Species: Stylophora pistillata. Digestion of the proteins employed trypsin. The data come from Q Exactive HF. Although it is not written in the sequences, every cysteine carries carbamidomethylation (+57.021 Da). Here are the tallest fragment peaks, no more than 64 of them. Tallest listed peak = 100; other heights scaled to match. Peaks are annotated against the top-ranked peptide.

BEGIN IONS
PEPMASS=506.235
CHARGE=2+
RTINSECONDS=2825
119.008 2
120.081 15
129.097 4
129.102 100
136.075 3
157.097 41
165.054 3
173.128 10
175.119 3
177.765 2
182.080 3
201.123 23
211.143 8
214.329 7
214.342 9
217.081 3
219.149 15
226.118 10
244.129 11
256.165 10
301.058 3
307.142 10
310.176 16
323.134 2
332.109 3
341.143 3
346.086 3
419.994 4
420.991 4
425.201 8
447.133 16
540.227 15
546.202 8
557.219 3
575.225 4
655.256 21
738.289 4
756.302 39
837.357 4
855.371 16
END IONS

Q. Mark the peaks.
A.
182.08	y1 +Y
310.18	y2 +K
425.20	y3 +D
540.23	y4 +D
655.26	y5 +D
756.30	y6 +T
855.37	y7 +V
157.10	b2 +GV
256.17	b3 +V
738.29	y6-H2O
837.36	y7-H2O
129.10	a2
173.13	int(VT-CO)
201.12	int(VT)
217.08	int(TD)
244.13	int(DK)
332.11	int(TDD)
346.09	int(DDD)
447.13	int(TDDD)
136.08	immonium Y

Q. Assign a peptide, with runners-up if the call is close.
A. GVVTDDDKY (confidence 99%)

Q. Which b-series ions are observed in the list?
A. b2 and b3.

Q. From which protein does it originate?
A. Uncharacterized protein (AWC38_SpisGene4534, A0A2B4SQ90), residues 286 to 294; it is shared, with other genes numbering 2.

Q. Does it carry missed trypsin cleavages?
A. Number missed: 1, directly after K8.

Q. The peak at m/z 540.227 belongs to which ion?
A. The signal at m/z 540.227 is annotated y4: the last 4 residues (DDKY), charge 1+.